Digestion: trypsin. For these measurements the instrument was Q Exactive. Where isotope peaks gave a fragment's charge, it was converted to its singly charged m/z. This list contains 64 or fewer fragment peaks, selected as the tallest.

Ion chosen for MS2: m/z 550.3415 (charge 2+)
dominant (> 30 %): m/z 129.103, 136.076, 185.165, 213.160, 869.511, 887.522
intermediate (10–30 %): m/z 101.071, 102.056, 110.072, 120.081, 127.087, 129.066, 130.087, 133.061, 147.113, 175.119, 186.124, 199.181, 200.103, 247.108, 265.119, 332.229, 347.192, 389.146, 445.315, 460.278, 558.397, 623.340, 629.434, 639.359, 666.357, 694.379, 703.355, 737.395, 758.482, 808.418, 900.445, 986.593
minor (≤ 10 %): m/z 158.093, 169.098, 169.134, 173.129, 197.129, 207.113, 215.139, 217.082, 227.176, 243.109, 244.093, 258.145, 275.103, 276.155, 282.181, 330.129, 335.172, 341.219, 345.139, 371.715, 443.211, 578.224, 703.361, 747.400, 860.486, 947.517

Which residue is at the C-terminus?
Lysine, i.e. K.

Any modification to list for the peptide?
Yes: carbamidomethylation on K8.

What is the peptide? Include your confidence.
LVEEALLK[+57.0215]K (fairly high, 90%)

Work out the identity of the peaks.
| m/z | ion |
|---|---|
| 102.056 | Imm-E |
| 129.103 | y1-H2O |
| 130.087 | y1-NH3 |
| 147.113 | y1 |
| 185.165 | a2 |
| 213.160 | b2 |
| 330.129 | EEA internal |
| 332.229 | y2 |
| 443.211 | EEAL internal |
| 445.315 | y3 |
| 558.397 | y4 |
| 629.434 | y5 |
| 758.482 | y6 |
| 869.511 | y7-H2O |
| 887.522 | y7 |
| 986.593 | y8 |

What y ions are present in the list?
y1, y2, y3, y4, y5, y6, y7 and y8.

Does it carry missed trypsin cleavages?
No, none.

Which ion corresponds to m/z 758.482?
The m/z 758.482 peak is y6, meaning the last 6 residues (EALLKK), charge 1+.